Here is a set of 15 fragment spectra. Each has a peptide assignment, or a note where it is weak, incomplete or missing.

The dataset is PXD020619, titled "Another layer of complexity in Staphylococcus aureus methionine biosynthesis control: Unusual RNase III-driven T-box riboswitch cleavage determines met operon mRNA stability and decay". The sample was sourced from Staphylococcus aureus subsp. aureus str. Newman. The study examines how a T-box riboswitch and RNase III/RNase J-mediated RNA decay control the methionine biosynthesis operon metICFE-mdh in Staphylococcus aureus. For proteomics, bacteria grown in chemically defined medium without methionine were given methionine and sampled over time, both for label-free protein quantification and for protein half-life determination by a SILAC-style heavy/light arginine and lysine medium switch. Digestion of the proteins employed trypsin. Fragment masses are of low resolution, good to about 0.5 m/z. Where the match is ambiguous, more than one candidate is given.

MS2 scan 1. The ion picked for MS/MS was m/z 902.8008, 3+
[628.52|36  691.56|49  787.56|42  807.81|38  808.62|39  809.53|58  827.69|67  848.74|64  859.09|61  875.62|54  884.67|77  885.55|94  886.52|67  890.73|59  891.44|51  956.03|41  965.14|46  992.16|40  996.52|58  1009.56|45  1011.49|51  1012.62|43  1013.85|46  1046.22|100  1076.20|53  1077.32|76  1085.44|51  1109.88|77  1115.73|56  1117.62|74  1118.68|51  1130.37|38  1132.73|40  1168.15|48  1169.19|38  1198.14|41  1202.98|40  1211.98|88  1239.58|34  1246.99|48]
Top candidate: VDPIDDIEVINMELVLADLESVEK(+8) (confidence 55%)
Measured neutral mass: 2705.381 Da
Marked peaks:
y7: 827.69
b15++: 848.74
b9: 996.52
y9: 1011.49
y22++: 1246.99
y21++: 1198.14

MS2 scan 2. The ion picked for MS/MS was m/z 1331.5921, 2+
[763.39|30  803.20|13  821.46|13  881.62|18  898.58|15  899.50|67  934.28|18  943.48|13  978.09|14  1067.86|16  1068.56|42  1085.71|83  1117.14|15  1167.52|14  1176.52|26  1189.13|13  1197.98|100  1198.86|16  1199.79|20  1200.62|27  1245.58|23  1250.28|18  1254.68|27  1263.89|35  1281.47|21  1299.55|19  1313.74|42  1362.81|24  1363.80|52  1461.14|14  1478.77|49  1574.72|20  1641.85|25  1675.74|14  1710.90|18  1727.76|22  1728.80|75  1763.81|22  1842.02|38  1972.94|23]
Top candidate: YFTDYMLSYDYDADK(+8)GWHDLK(+8) (confidence 99%)
Molecular formula: C111[13C]12H164N22[15N]4O38S; Error: -0.3 ppm; Cleavages seen: 15 of 20; Protein's organism: Staphylococcus aureus; Measured neutral mass: 2661.170 Da; Order taken from the database: T3-D4, A13-D14, G16-D19
Marked peaks:
b19++: 1197.98
y9: 1085.71
y14: 1728.80
y7: 899.50
y11: 1363.80
y12: 1478.77
y17++: 1068.56
y15: 1842.02
y6: 763.39
b20++: 1254.68
y10: 1200.62
y19++: 1176.52
y13: 1641.85
y16: 1972.94
b14: 1763.81
b10-H2O: 1281.47
b10: 1299.55
b7: 934.28
y7-H2O: 881.62
y20++: 1250.28
y14-H2O: 1710.90
y18-H2O++: 1117.14
y19-H2O++ or b9-NH3: 1167.52
y16-H2O++: 978.09
b6-H2O: 803.20
b6 or y13++: 821.46

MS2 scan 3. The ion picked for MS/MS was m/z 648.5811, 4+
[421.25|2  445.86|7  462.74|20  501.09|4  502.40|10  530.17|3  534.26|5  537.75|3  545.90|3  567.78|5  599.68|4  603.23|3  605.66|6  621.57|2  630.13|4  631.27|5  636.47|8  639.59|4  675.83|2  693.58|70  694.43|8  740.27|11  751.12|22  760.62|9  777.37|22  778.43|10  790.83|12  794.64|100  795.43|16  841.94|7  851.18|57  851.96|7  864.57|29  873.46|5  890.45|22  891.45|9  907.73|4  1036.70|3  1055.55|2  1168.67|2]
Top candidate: YEQLNELLSDPDVVNDSDKLRK with an M+1 precursor (confidence 90%)
Molecular formula: C111H180N30O41; Cleavages seen: 7 of 21; Protein's organism: Staphylococcus aureus; Measured neutral mass: 2590.295 Da (M+1 peak); Order taken from the database: Y1-Q3, N5-E6, P11-K22
Marked peaks:
y14++: 794.64
y12++: 693.58
y15++: 851.18
y13++: 751.12
b6: 777.37
b7: 890.45
y12+++: 462.74
b8++: 502.40
b6 isotope: 778.43
b7 isotope: 891.45
y15-H2O++: 841.94
b7-NH3: 873.46
y15+++: 567.78
b4: 534.26
b5-NH3: 631.27
y13+++: 501.09
y16++: 907.73
y14+++: 530.17
b3: 421.25

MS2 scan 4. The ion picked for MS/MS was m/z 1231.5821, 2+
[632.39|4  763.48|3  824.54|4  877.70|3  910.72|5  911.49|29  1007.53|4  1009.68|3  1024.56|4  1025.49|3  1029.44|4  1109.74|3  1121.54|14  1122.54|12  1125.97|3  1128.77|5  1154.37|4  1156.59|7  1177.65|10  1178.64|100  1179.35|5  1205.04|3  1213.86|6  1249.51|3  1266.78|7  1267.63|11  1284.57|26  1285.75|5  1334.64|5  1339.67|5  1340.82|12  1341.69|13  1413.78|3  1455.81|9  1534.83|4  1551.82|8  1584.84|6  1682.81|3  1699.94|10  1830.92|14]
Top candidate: YIQQVMDENYPGISFDTIYR(+10) (confidence 99%)
Molecular formula: C105[13C]6H162N22[15N]4O35S; Error: -0.1 ppm; Cleavages seen: 9 of 19; Protein's organism: Staphylococcus aureus; Measured neutral mass: 2461.150 Da; Order taken from the database: Y1-V5, P11-G12, F15-R20
Marked peaks:
y10: 1178.64
y7: 911.49
b10: 1284.57
b9: 1121.54
y15: 1830.92
y11: 1341.69
b9 isotope: 1122.54
b10-NH3: 1267.63
y14: 1699.94
y12: 1455.81
b13: 1551.82
y13: 1584.84
b10 isotope: 1285.75
y6: 824.54
b13-NH3: 1534.83
y8: 1024.56
b8: 1007.53
b5: 632.39
y8 isotope: 1025.49
b6: 763.48
y14-NH3: 1682.81

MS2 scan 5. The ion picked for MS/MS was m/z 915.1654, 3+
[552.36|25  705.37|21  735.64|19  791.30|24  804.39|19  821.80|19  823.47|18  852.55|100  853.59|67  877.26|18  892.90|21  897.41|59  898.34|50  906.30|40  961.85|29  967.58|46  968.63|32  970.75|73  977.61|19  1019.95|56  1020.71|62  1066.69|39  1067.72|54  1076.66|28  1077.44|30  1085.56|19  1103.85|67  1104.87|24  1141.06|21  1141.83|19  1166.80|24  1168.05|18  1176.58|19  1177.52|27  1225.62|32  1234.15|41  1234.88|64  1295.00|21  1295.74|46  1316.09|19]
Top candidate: IYDAELVETNK(+8)INEPGTIIETTK(+8)K(+8) (confidence 99%)
Molecular formula: C102[13C]18H199N23[15N]6O42; Error: -0.4 ppm; Cleavages seen: 10 of 23; Protein's organism: Staphylococcus aureus; Measured neutral mass: 2742.474 Da; Order taken from the database: D3-A4, T9-E14, P15-I18, I19-K23
Marked peaks:
y17++: 970.75
y10: 1103.85
y18++: 1019.95
y22++: 1234.15
y16++: 906.30
y19++: 1076.66
y10++: 552.36
y10 isotope: 1104.87
y20++: 1141.06
b23++: 1295.00
b6: 705.37
b7: 804.39
y6: 735.64
y23++: 1316.09
y10-H2O: 1085.56
b21++ or y21++: 1176.58
y22+++: 823.47

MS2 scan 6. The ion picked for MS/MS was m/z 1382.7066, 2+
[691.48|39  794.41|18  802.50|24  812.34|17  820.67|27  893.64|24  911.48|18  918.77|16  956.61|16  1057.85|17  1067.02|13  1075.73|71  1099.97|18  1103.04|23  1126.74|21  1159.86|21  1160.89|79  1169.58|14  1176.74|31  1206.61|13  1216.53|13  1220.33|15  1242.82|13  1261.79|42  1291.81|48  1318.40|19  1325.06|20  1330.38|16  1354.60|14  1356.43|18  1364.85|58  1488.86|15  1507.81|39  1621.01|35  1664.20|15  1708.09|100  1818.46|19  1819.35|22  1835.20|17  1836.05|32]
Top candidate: ELGISDNTVQSLESMGFK(+8)EPTPIQK(+8) (confidence 99%)
Molecular formula: C107[13C]12H194N26[15N]4O42S; Error: +0.5 ppm; Cleavages seen: 13 of 24; Protein's organism: Staphylococcus aureus; Measured neutral mass: 2763.399 Da; Order taken from the database: G3-I4, S5-D6, N7-V9, E13-S14, G16-F17, P20-K25
Marked peaks:
y15: 1708.09
y10: 1160.89
y19++: 1075.73
y11: 1291.81
y23++: 1261.79
y6: 691.48
y13: 1507.81
y14: 1621.01
y16: 1836.05
y21++: 1176.74
y7: 820.67
a8 or y7-H2O: 802.50
b11-H2O: 1126.74
y24++: 1318.40
b9-H2O: 911.48
b10: 1057.85
b8-H2O: 812.34
y16++: 918.77
y8: 956.61

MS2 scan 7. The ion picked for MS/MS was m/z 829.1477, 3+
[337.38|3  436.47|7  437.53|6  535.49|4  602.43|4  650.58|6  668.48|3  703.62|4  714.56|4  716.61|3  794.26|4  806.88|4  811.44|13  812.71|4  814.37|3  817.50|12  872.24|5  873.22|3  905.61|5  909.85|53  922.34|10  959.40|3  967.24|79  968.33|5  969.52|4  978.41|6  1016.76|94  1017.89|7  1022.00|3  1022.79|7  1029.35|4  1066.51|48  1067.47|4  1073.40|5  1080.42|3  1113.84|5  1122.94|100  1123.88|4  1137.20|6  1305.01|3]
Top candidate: QIIVVDPMLATGASAIEAITSLK(+8)K(+8) (confidence 90%)
Molecular formula: C98[13C]12H193N23[15N]4O34S; Error: +0.2 ppm; Cleavages seen: 7 of 23; Protein's organism: Staphylococcus aureus; Measured neutral mass: 2484.421 Da; Order taken from the database: Q1-I2, P7-A10, T11-I16, E17-K24
Marked peaks:
y22++: 1122.94
y20++: 1016.76
y19++: 967.24
y18++: 909.85
y21++: 1066.51
y8: 905.61
y14++: 703.62
b5-H2O: 535.49
b10: 1080.42
b6: 668.48

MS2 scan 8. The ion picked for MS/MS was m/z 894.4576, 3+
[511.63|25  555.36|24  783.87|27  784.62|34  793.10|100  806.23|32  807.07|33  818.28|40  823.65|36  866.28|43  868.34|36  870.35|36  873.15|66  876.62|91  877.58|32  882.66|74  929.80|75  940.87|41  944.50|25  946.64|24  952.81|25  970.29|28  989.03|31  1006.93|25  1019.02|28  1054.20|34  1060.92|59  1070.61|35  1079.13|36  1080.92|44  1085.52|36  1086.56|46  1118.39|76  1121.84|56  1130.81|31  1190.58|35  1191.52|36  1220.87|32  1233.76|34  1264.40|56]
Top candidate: TLMNDLNVPVPESDIVNTVEQAFK(+8) (confidence 30%)
Measured neutral mass: 2680.351 Da
Marked peaks:
y14++: 793.10
b23++: 1264.40
y17++: 940.87
b22++: 1190.58
y19++: 1054.20
y14-H2O++: 783.87
y8: 944.50

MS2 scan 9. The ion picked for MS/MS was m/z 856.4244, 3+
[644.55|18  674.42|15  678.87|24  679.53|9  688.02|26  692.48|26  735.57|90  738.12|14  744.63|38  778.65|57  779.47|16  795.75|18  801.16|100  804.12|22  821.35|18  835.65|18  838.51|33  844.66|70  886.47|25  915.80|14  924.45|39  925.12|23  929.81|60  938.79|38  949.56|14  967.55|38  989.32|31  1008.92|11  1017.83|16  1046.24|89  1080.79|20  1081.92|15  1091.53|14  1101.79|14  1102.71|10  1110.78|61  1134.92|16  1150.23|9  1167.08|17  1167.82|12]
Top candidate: LHLNDLHDSEISLISTSGTFSDR(+10) (confidence 99%)
Molecular formula: C103[13C]6H173N27[15N]4O40; Error: -1.0 ppm; Cleavages seen: 9 of 22; Protein's organism: Staphylococcus aureus; Measured neutral mass: 2566.251 Da; Order taken from the database: L1-I11, T16-S17, G18-T19, D22-R23
Marked peaks:
b14++: 801.16
y20+++ or b13-H2O++: 735.57
b15++: 844.66
y9: 967.55
b13++: 744.63
b17++: 938.79
y6: 692.48
b12++: 688.02
y10: 1080.79
b15-H2O++: 835.65
b11++: 644.55
b21++: 1134.92
b19++: 1017.83
y10 isotope: 1081.92
y6-H2O: 674.42
b20++: 1091.53
y9-H2O: 949.56

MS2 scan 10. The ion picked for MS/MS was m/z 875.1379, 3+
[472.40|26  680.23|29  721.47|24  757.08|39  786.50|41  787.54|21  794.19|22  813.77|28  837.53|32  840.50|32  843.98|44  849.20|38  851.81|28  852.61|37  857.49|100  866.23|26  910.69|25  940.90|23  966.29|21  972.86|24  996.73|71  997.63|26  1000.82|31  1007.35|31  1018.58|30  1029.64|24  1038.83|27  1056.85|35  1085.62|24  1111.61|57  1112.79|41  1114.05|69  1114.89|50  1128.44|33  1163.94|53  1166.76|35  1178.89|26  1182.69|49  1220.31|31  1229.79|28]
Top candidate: DDVTK(+8)LPFIEFQADPIYINQIK(+8) (confidence 90%)
Molecular formula: C110[13C]12H187N23[15N]4O36; Error: +0.1 ppm; Cleavages seen: 8 of 21; Protein's organism: Staphylococcus aureus; Measured neutral mass: 2622.392 Da; Order taken from the database: D1-L6, P7-I9, F11-Q12, P15-I16, Y17-Q20, I21-K22
Marked peaks:
y8: 996.73
y9: 1111.61
y10: 1182.69
y6: 786.50
y9 isotope: 1112.79
b13++: 757.08
b10: 1166.76
b6: 680.23
b20++: 1178.89
y8 isotope: 997.63
b16-H2O++: 910.69
y16++: 972.86
b12++: 721.47
y13++: 794.19
y6 isotope: 787.54

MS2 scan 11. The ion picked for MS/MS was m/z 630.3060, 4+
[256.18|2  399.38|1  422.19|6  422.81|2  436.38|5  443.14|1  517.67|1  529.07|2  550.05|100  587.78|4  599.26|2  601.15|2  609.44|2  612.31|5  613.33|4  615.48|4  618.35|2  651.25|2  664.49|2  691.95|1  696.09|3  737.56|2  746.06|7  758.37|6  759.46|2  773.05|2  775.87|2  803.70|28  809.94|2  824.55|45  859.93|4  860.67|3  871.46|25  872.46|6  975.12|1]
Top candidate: GYEHDGVIPC(cam)GALDTLAHEIANR(+10) (confidence 90%)
Molecular formula: C101[13C]6H166N28[15N]4O36S; Error: +0.1 ppm; Cleavages seen: 4 of 22; Protein's organism: Staphylococcus aureus; Measured neutral mass: 2517.195 Da; Order taken from the database: G1-V7, P9-C10, G11-H18, E19-R23
Marked peaks:
y15+++: 550.05
y15++: 824.55
y7-NH3: 803.70
b8: 871.46
b7: 758.37
b8 isotope: 872.46
y5: 612.31
b8++: 436.38
y16+++: 587.78
y13++: 696.09
b7 isotope: 759.46

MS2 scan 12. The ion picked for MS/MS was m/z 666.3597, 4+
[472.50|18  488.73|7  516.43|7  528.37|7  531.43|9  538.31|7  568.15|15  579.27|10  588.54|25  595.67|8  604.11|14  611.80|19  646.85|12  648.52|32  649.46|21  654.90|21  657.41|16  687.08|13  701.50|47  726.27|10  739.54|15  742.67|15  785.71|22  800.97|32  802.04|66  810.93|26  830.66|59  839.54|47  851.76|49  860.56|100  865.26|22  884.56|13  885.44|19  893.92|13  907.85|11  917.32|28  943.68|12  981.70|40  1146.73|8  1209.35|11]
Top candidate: unidentified
Measured neutral mass: 2661.410 Da

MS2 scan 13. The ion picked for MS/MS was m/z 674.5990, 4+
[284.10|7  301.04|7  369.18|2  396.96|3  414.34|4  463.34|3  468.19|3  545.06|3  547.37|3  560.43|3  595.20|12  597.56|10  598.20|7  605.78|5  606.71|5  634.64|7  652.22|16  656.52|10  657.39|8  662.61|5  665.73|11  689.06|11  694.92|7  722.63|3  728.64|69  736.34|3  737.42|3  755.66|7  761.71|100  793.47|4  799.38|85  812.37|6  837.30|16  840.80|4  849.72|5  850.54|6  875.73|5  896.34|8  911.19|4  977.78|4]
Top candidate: WNIVTQYGTH(cam)IDAPIHFVENKR (confidence 15%) or WNIVTQYGTHIDAPIHFVE(cam)NKR (confidence 15%) or WNIVTQYGTHIDAPIHFVENK(cam)R (confidence 15%) or WNIVTQYGTHIDAPIH(cam)FVENKR (confidence 15%)
Same sequence; the site is what is uncertain.
Measured neutral mass: 2694.367 Da
Marked peaks for the first candidate:
y19+++: 761.71
y20+++: 799.38
y18+++: 728.64
y16+++: 652.22
y21+++: 837.30
y17-H2O+++ or y17-NH3+++: 689.06
y15++: 896.34
b2-NH3: 284.10
b2: 301.04
y16++: 977.78
b3: 414.34

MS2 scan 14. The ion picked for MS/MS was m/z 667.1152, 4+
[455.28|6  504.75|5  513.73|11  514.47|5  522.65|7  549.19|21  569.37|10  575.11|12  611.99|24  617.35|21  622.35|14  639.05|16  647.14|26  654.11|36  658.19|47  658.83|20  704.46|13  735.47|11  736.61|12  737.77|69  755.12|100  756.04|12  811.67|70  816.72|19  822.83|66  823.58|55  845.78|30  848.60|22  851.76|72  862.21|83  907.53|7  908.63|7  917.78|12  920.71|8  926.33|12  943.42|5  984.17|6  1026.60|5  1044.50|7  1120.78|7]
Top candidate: ISKEELDQTLTDLH(cam)KENLLLQK (confidence 20%) or ISKEELDQTLTDLHKE(cam)NLLLQK (confidence 10%) or ISKEELDQTLTDLHK(cam)ENLLLQK (confidence 5%)
Same sequence; the site is what is uncertain.
Measured neutral mass: 2664.432 Da
Marked peaks for the first candidate:
y12++: 755.12
y14++: 862.21
y21+++: 851.76
y13++: 811.67
y20+++: 822.83
y10++ or b16+++: 647.14
y11++: 704.46
y14+++: 575.11
y15++ or b8-NH3: 926.33
b5-H2O or y14-H2O+++: 569.37
b9++: 522.65
b9: 1044.50
b8: 943.42

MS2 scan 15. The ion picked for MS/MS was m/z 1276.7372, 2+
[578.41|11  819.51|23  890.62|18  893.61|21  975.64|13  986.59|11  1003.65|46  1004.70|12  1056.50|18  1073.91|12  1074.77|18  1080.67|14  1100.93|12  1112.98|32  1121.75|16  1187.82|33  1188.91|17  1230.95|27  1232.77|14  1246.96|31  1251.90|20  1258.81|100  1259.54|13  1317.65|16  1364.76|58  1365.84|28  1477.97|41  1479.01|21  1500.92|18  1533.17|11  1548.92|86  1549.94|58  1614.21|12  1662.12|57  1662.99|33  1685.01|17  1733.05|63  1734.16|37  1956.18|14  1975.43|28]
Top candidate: HVFVIIGVILC(cam)IC(cam)IVVTAIHFK with an M+1 precursor (confidence 50%)
Measured neutral mass: 2551.460 Da (M+1 peak)
Marked peaks:
b12: 1364.76
y10: 1187.82
b12 isotope: 1365.84
b14++: 819.51
y15++: 893.61
b11: 1251.90
b10-NH3: 1074.77
y10 isotope: 1188.91
y17: 1956.18
b10-H2O: 1073.91
b5-H2O: 578.41